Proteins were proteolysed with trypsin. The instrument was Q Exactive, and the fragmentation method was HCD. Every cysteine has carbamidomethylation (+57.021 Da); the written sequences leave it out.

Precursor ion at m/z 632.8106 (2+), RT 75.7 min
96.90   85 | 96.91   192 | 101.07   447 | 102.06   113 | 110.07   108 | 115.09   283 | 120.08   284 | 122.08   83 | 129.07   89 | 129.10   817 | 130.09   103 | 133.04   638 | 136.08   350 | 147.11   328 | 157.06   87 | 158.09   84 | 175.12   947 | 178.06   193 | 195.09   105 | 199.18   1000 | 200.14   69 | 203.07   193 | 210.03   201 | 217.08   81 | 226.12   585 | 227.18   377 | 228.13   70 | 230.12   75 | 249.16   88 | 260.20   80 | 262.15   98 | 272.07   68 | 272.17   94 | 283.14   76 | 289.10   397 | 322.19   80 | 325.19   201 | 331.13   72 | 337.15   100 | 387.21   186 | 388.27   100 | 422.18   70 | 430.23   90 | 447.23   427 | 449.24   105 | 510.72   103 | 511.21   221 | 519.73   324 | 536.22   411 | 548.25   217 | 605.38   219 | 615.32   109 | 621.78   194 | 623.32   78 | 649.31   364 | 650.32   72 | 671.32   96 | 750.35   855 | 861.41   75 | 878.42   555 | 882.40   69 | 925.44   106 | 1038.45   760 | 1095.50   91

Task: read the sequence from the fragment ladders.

For the precursor at m/z 632.8106 in charge state 2+, the neutral mass is 1263.607 Da.

y ions: C-terminus first, starting mass water plus a proton (19.018):
y1 175.12: +156.10 = R
y2 262.15: +87.03 = S
y3 422.18: +160.03 = C(+57.02)
y4 536.22: +114.04 = N
y5 649.31: +113.09 = L/I
y6 750.35: +101.04 = T
y7 878.42: +128.07 = Q
y8 1038.45: +160.03 = C(+57.02)
Remainder from the last y ion to MH+: 226.16 = a gap consistent with L/I + L/I

b fragments, read from the N-terminus, starting with one proton (1.007):
b2 227.18: +226.17 = a gap consistent with L/I + L/I
b3 387.21: +160.03 = C(+57.02)

Partial sequence: {226.17}CQTLNCSR. L = Leu or Ile.

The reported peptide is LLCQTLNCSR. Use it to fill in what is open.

- LL: calculated 226.168, observed 226.17
Whole peptide: calculated 1263.606 Da, measured 1263.607.

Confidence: confident, 99%
Peak identities:
m/z 199.18: a2
m/z 175.12: y1
m/z 750.35: y6
m/z 1038.45: y8
m/z 133.04: C(cam) immonium
m/z 878.42: y7
m/z 101.07: Q immonium
m/z 536.22: y4
m/z 289.10: internal-CQ
m/z 227.18: b2
m/z 649.31: y5
m/z 519.73: y8(2+)
m/z 511.21: y8-17(2+)
m/z 387.21: b3
m/z 510.72: y8-18(2+)
m/z 262.15: y2
m/z 158.09: y1-17
m/z 230.12: internal-QT
m/z 422.18: y3
m/z 228.13: internal-LN
m/z 200.14: internal-LN-28